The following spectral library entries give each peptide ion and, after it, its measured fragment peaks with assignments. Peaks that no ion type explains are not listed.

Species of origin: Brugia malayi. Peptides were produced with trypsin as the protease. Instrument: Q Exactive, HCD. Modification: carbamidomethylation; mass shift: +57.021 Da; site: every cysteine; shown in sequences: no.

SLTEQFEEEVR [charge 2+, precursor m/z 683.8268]
101.071|11.3 [imm Q]
102.055|21.1 [imm E]
112.087|7.3 [imm R-NH3]
120.081|25.0 [imm F]
158.092|18.6 [y1-NH3]
173.128|100.0 [a2]
175.119|50.1 [y1]
201.123|34.6 [b2]
274.187|25.7 [y2]
284.160|9.4 [b3-H2O]
302.170|9.8 [b3]
359.155|6.9 [internal-TEQ]
403.229|9.5 [y3]
532.272|16.1 [y4]
583.769|8.0 [y9++]
661.313|21.0 [y5]
674.821|8.7 [parent-H2O++]
808.382|44.0 [y6]
919.416|9.3 [y7-NH3]
936.442|25.9 [y7]
1065.484|16.3 [y8]
1166.531|23.4 [y9]
Confidence: near certain

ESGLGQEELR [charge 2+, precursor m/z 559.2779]
101.071|5.0 [imm Q]
102.055|13.1 [a1]
112.087|4.5 [imm R-NH3]
143.117|24.8 [internal-GL-CO]
158.092|15.0 [y1-NH3]
171.112|7.3 [internal-GL]
175.118|41.4 [y1]
186.087|16.1 [internal-GQ]
189.086|9.8 [a2]
199.070|15.6 [b2-H2O]
217.081|4.7 [b2]
241.081|8.5 [internal-EE-H2O]
256.092|8.7 [b3-H2O]
258.107|2.7 [internal-QE]
259.091|6.0 [internal-EE]
271.175|8.4 [y2-NH3]
274.102|9.4 [b3]
288.202|35.7 [y2]
315.128|6.9 [internal-GQE]
328.670|2.8 [y5-H2O++]
369.175|8.5 [b4-H2O]
399.233|3.0 [y3-H2O]
417.244|15.3 [y3]
426.196|5.2 [b5-H2O]
528.277|3.6 [y4-H2O]
546.286|27.9 [y4]
656.333|3.5 [y5-H2O]
657.317|4.8 [y5-NH3]
674.344|14.1 [y5]
713.355|3.4 [y6-H2O]
714.338|12.0 [y6-NH3]
731.365|100.0 [y6]
844.448|6.2 [y7]
901.470|17.0 [y8]
988.503|2.6 [y9]
Confidence: near certain

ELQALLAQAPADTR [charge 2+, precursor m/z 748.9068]
101.071|34.9 [imm Q]
102.055|10.3 [a1]
112.087|4.3 [imm R-NH3]
141.102|7.5 [internal-AP-CO]
157.133|9.1 [internal-AL-CO]
158.092|10.9 [y1-NH3]
169.097|6.9 [internal-AP]
172.108|8.7 [internal-QA-CO]
175.119|24.5 [y1]
185.128|12.0 [internal-AL]
200.103|18.8 [internal-QA]
215.139|20.8 [a2]
225.123|19.9 [b2-H2O]
242.150|14.2 [internal-LQ]
243.134|9.9 [b2]
259.140|6.5 [y2-NH3]
276.166|100.0 [y2]
284.124|12.9 [internal-PAD]
313.187|18.5 [internal-LQA]
353.182|48.6 [b3-H2O]
371.192|15.8 [b3]
424.219|24.4 [b4-H2O]
442.229|20.0 [b4]
527.319|5.0 [a5]
537.303|9.0 [b5-H2O]
542.258|6.5 [y5-NH3]
555.314|15.7 [b5]
559.283|36.4 [y5]
630.320|28.9 [y6]
668.397|7.6 [b6]
739.434|6.8 [b7]
741.353|5.2 [y7-NH3]
758.378|24.8 [y7]
829.416|58.7 [y8]
938.530|6.7 [b9]
942.500|49.5 [y9]
1055.586|14.2 [y10]
1126.621|11.6 [y11]
Confidence: near certain

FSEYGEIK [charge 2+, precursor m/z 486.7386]
102.055|6.2 [imm E]
120.081|100.0 [imm F]
129.103|9.3 [y1-H2O]
130.086|8.9 [y1-NH3]
136.076|17.6 [imm Y]
147.113|10.6 [y1]
159.077|1.5 [internal-GE-CO]
187.072|6.8 [internal-GE]
189.087|2.6 [internal-SE-CO]
193.097|1.4 [internal-YG-CO]
199.071|2.2 [internal-SE-H2O]
207.113|12.3 [a2]
215.139|2.1 [internal-EI-CO]
217.082|3.3 [internal-SE]
217.097|4.1 [b2-H2O]
221.092|6.2 [internal-YG]
235.108|3.9 [b2]
242.186|1.3 [y2-H2O]
243.134|1.5 [internal-EI]
260.197|7.6 [y2]
265.118|3.0 [internal-EY-CO]
275.103|3.4 [internal-EY-H2O]
293.113|1.0 [internal-EY]
346.140|1.6 [b3-H2O]
350.135|6.7 [internal-EYG]
371.229|1.8 [y3-H2O]
446.261|4.6 [y4]
479.177|1.1 [internal-EYGE]
609.324|7.1 [y5]
720.357|1.7 [y6-H2O]
738.367|9.1 [y6]
807.387|1.1 [y7-H2O]
825.399|12.9 [y7]
Confidence: near certain

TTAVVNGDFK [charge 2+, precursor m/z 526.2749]
120.080|27.1 [imm F]
129.102|30.6 [y1-H2O]
130.086|100.0 [y1-NH3]
143.117|20.3 [internal-AV-CO]
145.096|10.3 [internal-TA-CO]
147.112|25.7 [y1]
171.112|13.9 [internal-AV]
171.148|8.6 [internal-VV-CO]
172.071|16.6 [internal-NG]
173.091|10.8 [internal-TA]
175.107|43.5 [a2]
185.091|81.6 [b2-H2O]
199.143|3.9 [internal-VV]
203.102|25.6 [b2]
214.117|7.7 [internal-VN]
256.128|37.4 [b3-H2O]
274.138|11.6 [b3]
276.169|6.0 [y2-H2O]
287.097|16.5 [internal-NGD]
294.180|45.9 [y2]
345.212|5.6 [a4]
355.196|2.5 [b4-H2O]
373.207|4.9 [b4]
386.165|7.5 [internal-VNGD]
409.206|4.3 [y3]
434.164|2.6 [internal-NGDF]
448.215|2.8 [y4-H2O]
466.227|12.6 [y4]
517.266|3.1 [parent-H2O++]
563.242|4.8 [y5-NH3]
580.269|26.3 [y5]
679.337|42.1 [y6]
778.405|26.7 [y7]
849.442|58.1 [y8]
950.492|2.7 [y9]
Confidence: near certain